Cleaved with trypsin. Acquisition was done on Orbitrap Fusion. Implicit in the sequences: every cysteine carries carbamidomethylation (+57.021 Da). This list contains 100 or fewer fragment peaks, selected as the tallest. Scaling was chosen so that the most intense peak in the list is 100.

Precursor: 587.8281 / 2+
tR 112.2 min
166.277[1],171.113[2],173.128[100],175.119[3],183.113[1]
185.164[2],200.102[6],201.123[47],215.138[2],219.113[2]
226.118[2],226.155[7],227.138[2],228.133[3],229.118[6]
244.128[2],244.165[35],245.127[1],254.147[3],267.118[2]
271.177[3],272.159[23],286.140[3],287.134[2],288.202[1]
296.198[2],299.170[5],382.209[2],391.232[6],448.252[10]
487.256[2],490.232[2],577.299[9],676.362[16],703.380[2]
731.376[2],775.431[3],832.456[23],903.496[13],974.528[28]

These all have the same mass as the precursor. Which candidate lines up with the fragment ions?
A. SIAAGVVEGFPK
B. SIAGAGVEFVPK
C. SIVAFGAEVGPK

A fits best.

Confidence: 99%
Fragment ions:
y2	244.165
y3	391.232
y4	448.252
y5	577.299
y6	676.362
y7	775.431
y8	832.456
y9	903.496
y10	974.528
b2	201.123
b3	272.159
y2-18	226.155
y2-17	227.138
b2-18	183.113
b3-18	254.147
b5-18	382.209
a2	173.128
int(AAG)	200.102
int(AGV)	228.133
int(VE)	229.118
int(FP)	245.127
int(VEG)	286.140
int(AAGV)	299.170